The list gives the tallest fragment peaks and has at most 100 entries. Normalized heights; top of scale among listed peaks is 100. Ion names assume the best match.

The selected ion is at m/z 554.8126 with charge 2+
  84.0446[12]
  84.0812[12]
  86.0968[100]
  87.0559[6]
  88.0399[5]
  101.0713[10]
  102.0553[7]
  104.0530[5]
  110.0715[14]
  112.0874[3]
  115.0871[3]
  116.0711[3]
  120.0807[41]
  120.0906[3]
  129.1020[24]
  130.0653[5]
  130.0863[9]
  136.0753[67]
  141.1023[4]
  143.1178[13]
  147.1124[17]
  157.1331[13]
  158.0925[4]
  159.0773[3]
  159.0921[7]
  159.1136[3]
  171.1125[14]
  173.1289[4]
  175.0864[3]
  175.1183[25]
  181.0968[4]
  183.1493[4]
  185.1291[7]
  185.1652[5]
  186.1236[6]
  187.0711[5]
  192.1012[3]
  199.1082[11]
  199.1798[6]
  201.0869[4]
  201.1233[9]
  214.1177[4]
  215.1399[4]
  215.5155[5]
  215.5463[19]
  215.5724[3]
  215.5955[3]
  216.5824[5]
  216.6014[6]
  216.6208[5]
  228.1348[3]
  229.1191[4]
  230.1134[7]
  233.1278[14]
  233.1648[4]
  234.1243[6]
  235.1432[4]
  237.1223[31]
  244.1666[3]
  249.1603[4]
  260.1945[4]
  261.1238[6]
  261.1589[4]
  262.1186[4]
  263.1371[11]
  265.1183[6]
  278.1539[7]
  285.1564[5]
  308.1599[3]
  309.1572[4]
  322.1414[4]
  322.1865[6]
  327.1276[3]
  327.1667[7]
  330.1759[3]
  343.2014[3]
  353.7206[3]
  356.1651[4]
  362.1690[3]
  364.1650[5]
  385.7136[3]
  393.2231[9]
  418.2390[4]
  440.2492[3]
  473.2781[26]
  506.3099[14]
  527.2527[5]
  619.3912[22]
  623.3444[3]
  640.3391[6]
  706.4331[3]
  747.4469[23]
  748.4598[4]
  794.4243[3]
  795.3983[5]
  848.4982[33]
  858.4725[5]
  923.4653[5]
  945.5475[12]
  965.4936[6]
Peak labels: 175.1183 is y1; 322.1865 is y2; 393.2231 is y3; 506.3099 is y4; 619.3912 is y5; 747.4469 is y6; 848.4982 is y7; 945.5475 is y8; 473.2781 is y8^2; 261.1238 is b2; 362.1690 is b3; 158.0925 is y1-17; 233.1278 is a2; 157.1331 is internal-LA-28; 171.1125 is internal-PT-28; 181.0968 is internal-PT-18; 185.1291 is internal-LA; 199.1082 is internal-PT; 230.1134 is internal-TQ; 309.1572 is internal-PTQ-18; 327.1667 is internal-PTQ; 440.2492 is internal-PTQL; 84.0446 is immonium Q-17; 86.0968 is immonium L/I; 101.0713 is immonium Q; 112.0874 is immonium R-17; 120.0807 is immonium F; 136.0753 is immonium Y
Peptide matches: {"YPTQLLAFR": 0.95}
Molecular formula: C53H81N13O13 | Error: +2.7 ppm | Intensity explained: 54% | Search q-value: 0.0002 | Neutral mass: 1107.611 Da | Residues the ladder does not order: none

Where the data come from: The peptides result from digestion with trypsin. Setup: Q Exactive HF-X, HCD.